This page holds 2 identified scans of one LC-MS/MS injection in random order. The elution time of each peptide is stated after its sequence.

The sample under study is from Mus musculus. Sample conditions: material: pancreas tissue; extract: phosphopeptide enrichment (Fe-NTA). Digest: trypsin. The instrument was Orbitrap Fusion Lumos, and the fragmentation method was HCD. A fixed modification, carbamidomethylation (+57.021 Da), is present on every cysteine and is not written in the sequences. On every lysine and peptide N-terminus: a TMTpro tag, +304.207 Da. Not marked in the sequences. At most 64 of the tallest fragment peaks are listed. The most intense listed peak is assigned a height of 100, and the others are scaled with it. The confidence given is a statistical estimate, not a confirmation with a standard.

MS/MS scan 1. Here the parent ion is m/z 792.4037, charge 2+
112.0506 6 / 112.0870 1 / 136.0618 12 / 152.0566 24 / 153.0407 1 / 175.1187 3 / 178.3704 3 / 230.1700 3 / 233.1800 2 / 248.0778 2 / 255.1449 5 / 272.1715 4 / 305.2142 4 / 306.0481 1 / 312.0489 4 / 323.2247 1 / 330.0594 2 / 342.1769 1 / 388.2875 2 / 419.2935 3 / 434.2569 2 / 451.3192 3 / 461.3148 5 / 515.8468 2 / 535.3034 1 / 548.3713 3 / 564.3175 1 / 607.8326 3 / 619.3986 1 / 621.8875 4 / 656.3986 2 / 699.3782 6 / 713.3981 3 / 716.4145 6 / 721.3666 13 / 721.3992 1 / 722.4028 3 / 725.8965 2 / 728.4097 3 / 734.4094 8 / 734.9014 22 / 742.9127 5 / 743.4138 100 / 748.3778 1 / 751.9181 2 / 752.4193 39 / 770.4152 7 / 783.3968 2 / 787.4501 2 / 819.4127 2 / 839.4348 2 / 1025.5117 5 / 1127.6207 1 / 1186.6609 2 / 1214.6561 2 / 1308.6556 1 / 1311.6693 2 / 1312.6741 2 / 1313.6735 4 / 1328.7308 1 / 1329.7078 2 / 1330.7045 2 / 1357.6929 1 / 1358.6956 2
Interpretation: RWS[+79.9663]APATASPR
How sure: 0.99
Identified fragments:
p-H3PO4^2 743.41
y(8) 770.42
b(3)-H3PO4 716.41
y(7) 699.38
b(1) 461.31
y(2)-NH3 255.14
y(10)-H3PO4 1025.51
y(2) 272.17
tag ion 305.21
b(9)-H3PO4^2 607.83
y(1) 175.12
y(9)-H3PO4 839.43
b(9)-H3PO4 1214.66
b(4)-H3PO4 787.45
p-H2O^2 783.40
a(2) 619.40
y(3)-NH3 342.18
b(8)-H3PO4 1127.62
immonium R-NH3 112.09
b(8)-H3PO4^2 564.32
RT: 61.2 min

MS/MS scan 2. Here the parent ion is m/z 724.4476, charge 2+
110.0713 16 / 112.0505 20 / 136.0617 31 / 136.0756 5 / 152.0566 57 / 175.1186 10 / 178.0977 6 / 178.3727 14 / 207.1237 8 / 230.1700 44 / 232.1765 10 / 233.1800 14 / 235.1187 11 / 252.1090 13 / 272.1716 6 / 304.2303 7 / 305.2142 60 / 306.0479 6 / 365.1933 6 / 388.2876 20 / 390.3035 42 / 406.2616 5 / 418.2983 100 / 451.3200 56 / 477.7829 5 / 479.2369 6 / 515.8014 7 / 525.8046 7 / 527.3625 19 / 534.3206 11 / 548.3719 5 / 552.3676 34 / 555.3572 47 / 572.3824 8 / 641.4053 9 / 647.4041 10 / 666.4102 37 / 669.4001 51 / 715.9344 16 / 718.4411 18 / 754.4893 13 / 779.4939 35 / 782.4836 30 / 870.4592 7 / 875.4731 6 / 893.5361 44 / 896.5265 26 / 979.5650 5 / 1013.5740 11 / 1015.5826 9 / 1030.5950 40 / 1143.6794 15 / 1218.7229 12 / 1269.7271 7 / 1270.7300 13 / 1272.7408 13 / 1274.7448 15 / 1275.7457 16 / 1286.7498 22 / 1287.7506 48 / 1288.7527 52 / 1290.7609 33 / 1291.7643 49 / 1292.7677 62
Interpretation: LHNLNTK
How sure: 0.99
Identified fragments:
b(1) 418.30
tag ion 305.21
y(1) 451.32
b(3) 669.40
b(2) 555.36
y(5) 893.54
a(1) 390.30
y(6) 1030.60
y(3) 666.41
y(4) 779.49
y(2) 552.37
b(4) 782.48
b(5) 896.53
a(2) 527.36
p-NH3^2 715.93
immonium H 110.07
internal-HN 252.11
a(4) 754.49
y(6)-NH3 1013.57
a(3) 641.41
y(6)^2 515.80
internal-HNLN 479.24
internal-HNL 365.19
b(6)-H2O 979.57
RT: 57.5 min